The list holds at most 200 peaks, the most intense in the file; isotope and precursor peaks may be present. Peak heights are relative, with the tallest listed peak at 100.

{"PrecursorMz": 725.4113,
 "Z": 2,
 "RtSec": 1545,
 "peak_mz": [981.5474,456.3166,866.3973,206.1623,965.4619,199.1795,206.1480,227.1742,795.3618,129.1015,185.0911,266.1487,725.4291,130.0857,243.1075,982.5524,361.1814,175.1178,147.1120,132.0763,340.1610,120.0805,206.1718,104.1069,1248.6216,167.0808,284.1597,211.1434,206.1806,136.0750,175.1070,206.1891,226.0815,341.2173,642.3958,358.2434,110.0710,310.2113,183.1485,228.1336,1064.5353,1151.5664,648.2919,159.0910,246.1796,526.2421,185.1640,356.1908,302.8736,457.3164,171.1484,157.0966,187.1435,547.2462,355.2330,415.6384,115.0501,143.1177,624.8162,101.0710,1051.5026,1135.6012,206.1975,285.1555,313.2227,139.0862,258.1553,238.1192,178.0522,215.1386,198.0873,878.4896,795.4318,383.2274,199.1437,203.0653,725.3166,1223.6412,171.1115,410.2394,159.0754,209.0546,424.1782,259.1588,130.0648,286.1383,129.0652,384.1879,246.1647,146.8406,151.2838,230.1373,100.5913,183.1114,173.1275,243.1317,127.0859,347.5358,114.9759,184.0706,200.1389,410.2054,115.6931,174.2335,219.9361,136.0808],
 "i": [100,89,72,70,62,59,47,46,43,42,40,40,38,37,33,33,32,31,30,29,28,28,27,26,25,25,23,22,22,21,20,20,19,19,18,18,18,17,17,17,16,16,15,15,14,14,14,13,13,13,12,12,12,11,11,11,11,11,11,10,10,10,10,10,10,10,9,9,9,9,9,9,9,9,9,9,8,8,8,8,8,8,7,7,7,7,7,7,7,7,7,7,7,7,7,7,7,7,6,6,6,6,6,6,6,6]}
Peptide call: LLNQPNQWPLVK
Certainty: confident, 99%
Close rivals: none close
Modifications: none
Formula: C68H108N18O17
Calculated mass: 1448.8140 Da
Mass error: -4.1 ppm
Source protein: Junction plakoglobin (Jup, Q02257)
Residues: 488-499
Taxon: Mus musculus
Measured neutral mass: 1448.808 Da
Matched peaks: 147.1120 y1, 246.1796 y2, 456.3166 y4, 642.3958 y5, 981.5474 y8, 1223.6412 y10, 227.1742 b2, 341.2173 b3, 129.1015 y1-H2O, 130.0857 y1-NH3, 199.1795 a2, 313.2227 a3, 310.2113 int PLV, 340.1610 int NQP, 356.1908 int LNQ, 526.2421 int PNQW, 101.0710 imm. Q, 159.0910 imm. W, 457.3164 y4 M+1, 982.5524 y8 M+1
Further peaks fit a co-eluting peptide: TTPSVVAFTADGER, 2+, precursor 725.86. Ions: 175.1178 y1, 361.1814 y3, 547.2462 y5, 648.2919 y6, 795.3618 y7, 866.3973 y8, 965.4619 y9, 1064.5353 y10, 1151.5664 y11, 1248.6216 y12

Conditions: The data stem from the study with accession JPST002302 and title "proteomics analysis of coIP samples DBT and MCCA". The biological source of the sample is Mus musculus. Conditions of this sample: treatment: anti-DBT antibody pull-down. Proteolysis was carried out with trypsin. Acquisition details: instrument Q Exactive, fragmentation HCD.